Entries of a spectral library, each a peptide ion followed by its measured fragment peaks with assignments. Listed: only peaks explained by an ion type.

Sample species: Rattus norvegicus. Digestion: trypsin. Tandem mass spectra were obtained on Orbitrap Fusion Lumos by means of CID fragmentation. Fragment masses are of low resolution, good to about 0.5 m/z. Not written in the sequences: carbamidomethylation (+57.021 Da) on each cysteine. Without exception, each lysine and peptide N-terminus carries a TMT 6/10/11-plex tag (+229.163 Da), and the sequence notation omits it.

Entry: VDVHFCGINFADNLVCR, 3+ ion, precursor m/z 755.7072
329.25 = 37 = b1
444.28 = 87 = b2
522.84 = 36 = b7++
579.39 = 49 = b8++
636.53 = 77 = b9++
661.32 = 46 = y5
680.42 = 43 = b4
709.93 = 55 = b10++
719.84 = 44 = y12++
745.30 = 50 = b11++
776.54 = 42 = y6
803.01 = 36 = b12++
847.44 = 53 = y7
859.93 = 28 = b13++
911.52 = 100 = y15++
916.66 = 25 = b14++
994.50 = 44 = y8
1108.55 = 56 = y9
Chance of being right: 0.99

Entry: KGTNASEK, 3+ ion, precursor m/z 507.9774
359.23 = 8 = y1-NH3
373.21 = 13 = b3++
376.25 = 19 = y1
430.35 = 41 = b4++
465.85 = 29 = b5++
502.17 = 100 = precursor-H2O+++
574.00 = 24 = b7++
592.32 = 25 = y3
593.28 = 5 = y3 13C
663.34 = 16 = y4
664.43 = 5 = y4 13C
777.41 = 10 = y5
Chance of being right: 0.99

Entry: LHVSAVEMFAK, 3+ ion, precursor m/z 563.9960
376.22 = 50 = y1
377.30 = 10 = y1 13C
429.28 = 27 = y2-H2O
447.30 = 54 = y2
483.49 = 77 = b7++
547.40 = 22 = y8-H2O++
548.89 = 100 = b8++
556.55 = 51 = y8++
594.33 = 45 = y3
622.38 = 64 = b9++
657.82 = 56 = b10++
Chance of being right: 0.99